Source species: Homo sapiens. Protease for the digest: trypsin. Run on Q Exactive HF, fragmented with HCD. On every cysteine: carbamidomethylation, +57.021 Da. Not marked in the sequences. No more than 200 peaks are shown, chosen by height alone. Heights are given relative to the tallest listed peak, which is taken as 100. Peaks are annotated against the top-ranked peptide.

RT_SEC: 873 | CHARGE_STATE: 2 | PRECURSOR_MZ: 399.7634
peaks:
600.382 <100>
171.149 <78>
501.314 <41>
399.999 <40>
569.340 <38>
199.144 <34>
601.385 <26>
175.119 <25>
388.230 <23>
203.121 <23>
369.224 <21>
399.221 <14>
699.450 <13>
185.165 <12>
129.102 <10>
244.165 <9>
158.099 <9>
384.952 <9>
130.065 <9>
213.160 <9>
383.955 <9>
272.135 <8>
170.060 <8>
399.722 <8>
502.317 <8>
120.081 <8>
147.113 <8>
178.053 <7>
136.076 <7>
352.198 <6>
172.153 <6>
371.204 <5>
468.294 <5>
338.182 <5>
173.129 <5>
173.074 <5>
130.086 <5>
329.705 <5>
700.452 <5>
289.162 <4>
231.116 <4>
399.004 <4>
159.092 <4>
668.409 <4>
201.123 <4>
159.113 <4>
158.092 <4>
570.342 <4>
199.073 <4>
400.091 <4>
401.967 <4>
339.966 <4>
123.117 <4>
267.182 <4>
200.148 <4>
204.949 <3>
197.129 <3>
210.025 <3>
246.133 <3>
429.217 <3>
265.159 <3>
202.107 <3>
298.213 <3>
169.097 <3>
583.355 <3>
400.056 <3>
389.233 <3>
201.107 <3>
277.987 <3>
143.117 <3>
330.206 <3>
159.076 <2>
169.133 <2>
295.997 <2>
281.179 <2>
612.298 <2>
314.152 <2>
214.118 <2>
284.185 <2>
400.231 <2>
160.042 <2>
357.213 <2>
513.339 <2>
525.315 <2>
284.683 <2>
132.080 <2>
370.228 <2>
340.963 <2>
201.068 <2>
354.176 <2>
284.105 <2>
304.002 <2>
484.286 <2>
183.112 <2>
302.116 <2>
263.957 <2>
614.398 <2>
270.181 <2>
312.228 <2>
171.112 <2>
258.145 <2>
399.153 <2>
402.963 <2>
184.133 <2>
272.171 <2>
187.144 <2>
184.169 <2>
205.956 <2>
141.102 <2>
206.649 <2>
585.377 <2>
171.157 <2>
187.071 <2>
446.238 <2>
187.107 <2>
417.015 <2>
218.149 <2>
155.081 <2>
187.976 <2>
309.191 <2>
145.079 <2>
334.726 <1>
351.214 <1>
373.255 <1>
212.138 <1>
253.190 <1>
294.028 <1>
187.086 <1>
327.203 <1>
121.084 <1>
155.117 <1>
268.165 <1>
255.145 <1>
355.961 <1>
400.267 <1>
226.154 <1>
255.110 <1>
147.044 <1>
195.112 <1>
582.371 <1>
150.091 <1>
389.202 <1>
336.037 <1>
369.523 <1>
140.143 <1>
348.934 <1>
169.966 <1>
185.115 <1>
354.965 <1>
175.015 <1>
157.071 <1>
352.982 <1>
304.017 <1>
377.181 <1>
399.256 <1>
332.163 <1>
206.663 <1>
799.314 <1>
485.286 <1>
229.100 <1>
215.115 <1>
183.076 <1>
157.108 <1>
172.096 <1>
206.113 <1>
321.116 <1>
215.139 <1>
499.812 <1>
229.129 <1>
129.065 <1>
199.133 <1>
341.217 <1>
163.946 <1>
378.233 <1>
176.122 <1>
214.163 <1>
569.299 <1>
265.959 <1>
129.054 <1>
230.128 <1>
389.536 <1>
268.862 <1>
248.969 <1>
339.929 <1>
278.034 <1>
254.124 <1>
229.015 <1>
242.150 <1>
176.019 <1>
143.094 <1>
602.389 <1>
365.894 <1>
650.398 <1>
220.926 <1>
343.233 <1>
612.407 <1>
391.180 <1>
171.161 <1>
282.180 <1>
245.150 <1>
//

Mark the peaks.
mz,ion
175.119,y1 +R
289.162,y2 +N
388.230,y3 +V
501.314,y4 +L
600.382,y5 +V
699.450,y6 +V
199.144,b2 +VV
298.213,b3 +V
157.108,y1-H2O
158.092,y1-NH3
272.135,y2-NH3
371.204,y3-NH3
484.286,y4-NH3
583.355,y5-NH3
171.149,a2
185.165,int(VL-CO)
213.160,int(VL)
214.118,int(VN)
312.228,int(VVL)
327.203,int(LVN)
176.122,y1 isotope
200.148,b2 isotope
214.163,int(VL) isotope
389.233,y3 isotope
485.286,y4-NH3 isotope
502.317,y4 isotope
601.385,y5 isotope
602.389,y5 2nd isotope
700.452,y6 isotope

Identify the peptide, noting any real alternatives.
VVVLVNR
Certainty: almost certain, 99%
Runners-up: none found
Probable second peptide in the scan: MVTVPPR [z=2] - b2 231.116, y2 272.171, b3 332.163, y3 369.224, y4 468.294, y5 569.340, y6 668.409